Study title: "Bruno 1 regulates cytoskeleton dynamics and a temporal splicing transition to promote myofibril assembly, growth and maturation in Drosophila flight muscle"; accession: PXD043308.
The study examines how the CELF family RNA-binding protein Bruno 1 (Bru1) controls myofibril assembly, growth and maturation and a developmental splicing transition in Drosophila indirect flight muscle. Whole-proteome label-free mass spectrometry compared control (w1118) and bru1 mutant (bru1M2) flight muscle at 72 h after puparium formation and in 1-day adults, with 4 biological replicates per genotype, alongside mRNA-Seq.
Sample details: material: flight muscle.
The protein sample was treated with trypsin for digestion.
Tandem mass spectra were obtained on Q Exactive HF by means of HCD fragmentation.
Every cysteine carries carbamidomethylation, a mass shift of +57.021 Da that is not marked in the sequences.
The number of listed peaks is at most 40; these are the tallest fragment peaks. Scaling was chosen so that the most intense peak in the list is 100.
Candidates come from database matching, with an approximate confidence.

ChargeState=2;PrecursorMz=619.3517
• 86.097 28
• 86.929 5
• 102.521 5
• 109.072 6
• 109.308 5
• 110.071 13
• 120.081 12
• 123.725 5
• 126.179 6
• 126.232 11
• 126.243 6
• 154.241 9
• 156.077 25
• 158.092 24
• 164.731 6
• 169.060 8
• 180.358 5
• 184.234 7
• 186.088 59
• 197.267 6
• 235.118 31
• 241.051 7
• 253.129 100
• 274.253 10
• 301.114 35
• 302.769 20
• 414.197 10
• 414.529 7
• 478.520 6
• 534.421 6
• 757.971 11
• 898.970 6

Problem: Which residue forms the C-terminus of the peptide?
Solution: H = histidine.

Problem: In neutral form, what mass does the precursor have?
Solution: Take the m/z, subtract 1.00728, multiply what remains by 2, and you get 1236.689 Da.

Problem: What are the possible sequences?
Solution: NADILIFVVPH
Assignment confidence: 0.99

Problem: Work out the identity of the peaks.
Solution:
immonium L/I	86.097
immonium H	110.071
immonium F	120.081
y1	156.077
a2	158.092
b2-NH3	169.060
b2	186.088
y2-H2O	235.118
y2	253.129
b3	301.114
b4	414.197